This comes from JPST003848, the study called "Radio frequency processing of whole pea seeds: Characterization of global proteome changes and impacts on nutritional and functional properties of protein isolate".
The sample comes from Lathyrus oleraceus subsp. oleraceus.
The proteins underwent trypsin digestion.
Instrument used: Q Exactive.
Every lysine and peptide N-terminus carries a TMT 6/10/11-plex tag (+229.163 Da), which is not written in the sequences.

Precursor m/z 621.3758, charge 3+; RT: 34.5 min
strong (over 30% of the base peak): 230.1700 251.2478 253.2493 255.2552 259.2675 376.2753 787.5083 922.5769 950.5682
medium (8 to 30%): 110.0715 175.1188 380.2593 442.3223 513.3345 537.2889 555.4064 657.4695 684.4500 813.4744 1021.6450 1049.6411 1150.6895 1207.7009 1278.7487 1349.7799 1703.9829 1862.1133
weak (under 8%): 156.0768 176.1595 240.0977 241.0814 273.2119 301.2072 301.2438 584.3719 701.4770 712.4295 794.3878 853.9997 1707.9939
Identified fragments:
376.2753  y1
513.3345  y2
584.3719  y3
712.4295  y5
813.4744  y6
301.2072  b1
787.5083  b3
950.5682  b4
1049.6411  b5
1150.6895  b6
1207.7009  b7
1278.7487  b8
1349.7799  b9
273.2119  a1
922.5769  a4
1021.6450  a5
1862.1133  parent
110.0715  immonium H
230.1700  whole tag
Assignment: AKEYVTGAAHK
ID confidence: 99%
Elemental formula: C76[13C]12H143N18[15N]3O22
Calculated mass: 1861.1030 Da
Precursor error: +1.4 ppm
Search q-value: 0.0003
Protein match: Uncharacterized protein (KIW84_040763, A0A9D5AKI1)
Location: 202-212
Stretches of unproven order: K2-E3
Apparently also in the isolation window: VLLEQQEQEPQHR [z=3] - y1 175.1188, b2 442.3223, y4 537.2889, b3 555.4064, b4 684.4500, y6 794.3878